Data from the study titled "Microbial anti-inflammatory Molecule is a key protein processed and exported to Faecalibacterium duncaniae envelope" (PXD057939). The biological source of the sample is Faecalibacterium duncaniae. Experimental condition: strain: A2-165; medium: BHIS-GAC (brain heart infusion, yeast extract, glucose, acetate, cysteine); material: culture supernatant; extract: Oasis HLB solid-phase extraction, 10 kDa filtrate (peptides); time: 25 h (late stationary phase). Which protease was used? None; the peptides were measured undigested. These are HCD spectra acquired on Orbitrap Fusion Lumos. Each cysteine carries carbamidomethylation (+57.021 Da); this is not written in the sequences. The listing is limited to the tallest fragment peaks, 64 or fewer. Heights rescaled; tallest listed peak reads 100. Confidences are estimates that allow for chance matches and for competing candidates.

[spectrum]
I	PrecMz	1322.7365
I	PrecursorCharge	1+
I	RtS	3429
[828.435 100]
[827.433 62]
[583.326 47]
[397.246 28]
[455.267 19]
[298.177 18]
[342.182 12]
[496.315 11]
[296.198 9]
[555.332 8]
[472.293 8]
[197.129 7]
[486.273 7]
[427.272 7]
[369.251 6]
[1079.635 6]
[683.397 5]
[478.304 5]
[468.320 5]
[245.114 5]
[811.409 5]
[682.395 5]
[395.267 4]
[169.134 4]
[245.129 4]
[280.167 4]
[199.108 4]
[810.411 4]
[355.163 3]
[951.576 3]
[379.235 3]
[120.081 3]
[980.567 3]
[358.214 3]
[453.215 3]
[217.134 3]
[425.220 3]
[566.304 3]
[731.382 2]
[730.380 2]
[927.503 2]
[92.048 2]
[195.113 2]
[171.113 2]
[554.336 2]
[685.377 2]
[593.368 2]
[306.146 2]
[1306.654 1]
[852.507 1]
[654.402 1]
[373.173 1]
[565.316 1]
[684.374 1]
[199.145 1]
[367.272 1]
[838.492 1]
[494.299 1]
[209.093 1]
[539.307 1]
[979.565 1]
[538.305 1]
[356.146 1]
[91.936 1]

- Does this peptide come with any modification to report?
  Nope.

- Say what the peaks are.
  245.114 -> y2 | 373.173 -> y3 | 730.380 -> y6 | 827.433 -> y7 | 199.108 -> b2 | 298.177 -> b3 | 397.246 -> b4 | 496.315 -> b5 | 593.368 -> b6 | 355.163 -> y3-H2O | 810.411 -> y7-NH3 | 171.113 -> a2 | 369.251 -> a4 | 468.320 -> a5 | 296.198 -> int(PVV) | 342.182 -> int(PPF) | 358.214 -> int(PFL) | 395.267 -> int(PVVV) | 455.267 -> int(PPFL) | 486.273 -> int(PFLQ) | 583.326 -> int(PPFLQ) | 120.081 -> immonium F

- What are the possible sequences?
  TPVVVPPFLQPE
Posterior probability: 99%

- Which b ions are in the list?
  b2, b3, b4, b5 and b6.

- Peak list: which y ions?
  y2, y3, y6 and y7.